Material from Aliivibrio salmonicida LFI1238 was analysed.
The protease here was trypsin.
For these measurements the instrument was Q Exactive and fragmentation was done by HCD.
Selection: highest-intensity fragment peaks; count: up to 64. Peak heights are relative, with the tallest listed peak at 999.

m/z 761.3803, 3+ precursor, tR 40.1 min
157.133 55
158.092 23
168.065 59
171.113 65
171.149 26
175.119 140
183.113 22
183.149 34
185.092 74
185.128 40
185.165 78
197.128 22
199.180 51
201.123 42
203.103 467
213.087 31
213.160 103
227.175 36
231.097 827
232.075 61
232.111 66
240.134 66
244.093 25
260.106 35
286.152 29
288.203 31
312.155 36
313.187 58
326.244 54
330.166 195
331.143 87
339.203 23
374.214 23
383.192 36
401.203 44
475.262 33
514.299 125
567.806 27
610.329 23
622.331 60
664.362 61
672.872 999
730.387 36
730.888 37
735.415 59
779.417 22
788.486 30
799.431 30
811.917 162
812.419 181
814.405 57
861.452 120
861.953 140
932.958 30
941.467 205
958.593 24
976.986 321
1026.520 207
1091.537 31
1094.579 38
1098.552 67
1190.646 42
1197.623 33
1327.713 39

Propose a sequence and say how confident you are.
TEVAC[Carbamidomethyl]VYDPIRNELFTAQR
Chance of being right: 99%

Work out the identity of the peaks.
m/z 175.119: y1
m/z 374.214: y3
m/z 475.262: y4
m/z 622.331: y5
m/z 735.415: y6
m/z 567.806: y9^2
m/z 672.872: y11^2
m/z 730.387: y12^2
m/z 811.917: y13^2
m/z 861.452: y14^2
m/z 941.467: y15^2
m/z 976.986: y16^2
m/z 1026.520: y17^2
m/z 231.097: b2
m/z 330.166: b3
m/z 401.203: b4
m/z 158.092: y1-NH3
m/z 286.152: y2-NH3
m/z 1327.713: y11-NH3
m/z 664.362: y11-NH3^2
m/z 932.958: y15-NH3^2
m/z 213.087: b2-H2O
m/z 312.155: b3-H2O
m/z 383.192: b4-H2O
m/z 203.103: a2
m/z 171.113: internal-VA
m/z 232.075: internal-AC[Carbamidomethyl]
m/z 232.111: internal-C[Carbamidomethyl]V-CO
m/z 244.093: internal-NE
m/z 260.106: internal-C[Carbamidomethyl]V
m/z 331.143: internal-VAC[Carbamidomethyl]
m/z 610.329: internal-PIRNE
m/z 730.888: y12^2+i
m/z 812.419: y13^2+i
m/z 861.953: y14^2+i